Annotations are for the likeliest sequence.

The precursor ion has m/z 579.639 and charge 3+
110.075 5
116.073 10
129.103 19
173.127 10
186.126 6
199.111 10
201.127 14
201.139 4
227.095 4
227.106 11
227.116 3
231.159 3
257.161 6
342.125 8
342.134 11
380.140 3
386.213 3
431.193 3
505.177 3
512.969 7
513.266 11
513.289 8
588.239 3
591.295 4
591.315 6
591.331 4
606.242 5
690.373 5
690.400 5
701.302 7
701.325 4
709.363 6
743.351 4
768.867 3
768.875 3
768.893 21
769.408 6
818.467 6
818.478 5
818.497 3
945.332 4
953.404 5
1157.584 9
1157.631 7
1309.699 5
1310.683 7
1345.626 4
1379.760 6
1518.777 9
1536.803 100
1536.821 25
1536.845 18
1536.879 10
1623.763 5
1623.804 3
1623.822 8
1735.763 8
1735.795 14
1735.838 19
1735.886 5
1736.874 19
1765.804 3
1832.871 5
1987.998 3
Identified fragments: 591.315 [y6], 690.373 [y7 +V], 818.478 [y8 +K], 1310.683 [y12], 1536.803 [y14 +PE], 768.893 [y14^2], 1623.822 [y15 +S], 201.127 [b2 +LS], 116.073 [y2-NH3^2], 1518.777 [y14-H2O], 173.127 [a2], 257.161 [internal-AGK], 342.134 [internal-PED], 380.140 [internal-DYT], 606.242 [internal-PEDYT]
Top candidate: LSPEDYTLKVSQAGKT [strong, 90%]
Modified residues: none | Formula: C76H125N19O27 | Calculated monoisotopic mass: 1735.8992 Da | Cleavages seen: 6 of 15 | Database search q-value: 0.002 | Protein match: Cathepsin D (CTSD, P07339) | Organism: Homo sapiens | Precursor neutral mass: 1735.895 Da | Residues whose order the peaks leave open: P3-E4, D5-L8, S11-T16

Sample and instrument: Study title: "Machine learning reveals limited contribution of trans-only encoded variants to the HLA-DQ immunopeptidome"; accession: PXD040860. Biological source: Homo sapiens. Sample conditions: run type: fraction series; strain: IHW09072; material: HLA-homozygous B lymphoblastoid cells; medium: RPMI with 15% fetal bovine serum and sodium pyruvate; extract: HLA-DQ-bound peptides (SPVL3 antibody affinity eluate); fraction: RP-HPLC fraction 19. Enzyme field: none; sample not digested. The experiment used TripleTOF 5600 as its mass spectrometer.